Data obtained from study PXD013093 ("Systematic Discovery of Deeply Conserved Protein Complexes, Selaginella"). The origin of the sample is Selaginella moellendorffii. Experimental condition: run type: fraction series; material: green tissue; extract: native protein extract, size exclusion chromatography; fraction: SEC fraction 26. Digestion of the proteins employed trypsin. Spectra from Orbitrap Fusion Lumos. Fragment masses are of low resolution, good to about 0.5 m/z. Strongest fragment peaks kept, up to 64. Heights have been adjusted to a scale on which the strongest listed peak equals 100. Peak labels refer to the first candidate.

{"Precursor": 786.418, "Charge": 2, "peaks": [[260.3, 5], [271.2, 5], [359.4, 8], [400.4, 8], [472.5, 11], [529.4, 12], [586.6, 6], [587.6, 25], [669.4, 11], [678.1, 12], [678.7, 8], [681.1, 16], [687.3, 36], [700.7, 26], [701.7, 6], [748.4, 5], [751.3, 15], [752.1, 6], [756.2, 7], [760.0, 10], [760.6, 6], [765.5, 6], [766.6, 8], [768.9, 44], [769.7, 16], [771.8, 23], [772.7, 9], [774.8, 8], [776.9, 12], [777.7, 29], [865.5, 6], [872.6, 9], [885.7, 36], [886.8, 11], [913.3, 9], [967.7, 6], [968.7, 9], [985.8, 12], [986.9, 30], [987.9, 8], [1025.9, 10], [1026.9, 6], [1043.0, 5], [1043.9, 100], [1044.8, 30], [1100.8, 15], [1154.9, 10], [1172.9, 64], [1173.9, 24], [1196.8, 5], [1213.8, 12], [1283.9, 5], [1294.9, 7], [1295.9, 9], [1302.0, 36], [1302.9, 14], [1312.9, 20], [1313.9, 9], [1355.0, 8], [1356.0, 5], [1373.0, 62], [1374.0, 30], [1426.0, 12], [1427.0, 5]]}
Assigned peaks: y2 = 260.3 | y3 = 359.4 | y4 = 472.5 | y5 = 587.6 | y6 = 700.7 | y7 = 771.8 | y8 = 885.7 | y9 = 986.9 | y10 = 1043.9 | y11 = 1172.9 | y12 = 1302.0 | y13 = 1373.0 | y13^2+ = 687.3 | y14^2+ = 751.3 | b4 = 400.4 | b5 = 529.4 | b6 = 586.6 | b9 = 872.6 | b10 = 985.8 | b11 = 1100.8 | b12 = 1213.8 | b13 = 1312.9 | b14 = 1426.0 | y10-H2O = 1025.9 | y11-H2O = 1154.9 | y12-H2O = 1283.9 | y13-H2O = 1355.0 | y13-H2O^2+ = 678.1 | b10-H2O = 967.7 | b10-NH3 = 968.7 | b12-NH3 = 1196.8 | b13-H2O = 1294.9 | b13-NH3 = 1295.9 | prec-H2O^2+ = 777.7 | y6 M+1 = 701.7 | y7 M+1 = 772.7 | y8 M+1 = 886.8 | y9 M+1 = 987.9 | y10 M+1 = 1044.8 | y11 M+1 = 1173.9 | y12 M+1 = 1302.9 | b13 M+1 = 1313.9 | y13 M+1 = 1374.0 | b14 M+1 = 1427.0
Peptide matches:
#1 AQAEEGTNALDLVLK, 99%
Elemental formula: C67H114N18O25 | Backbone bonds with an ion: 14 of 14 | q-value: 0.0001 | Taxon: Selaginella moellendorffii | Order not fixed by the main ion series: none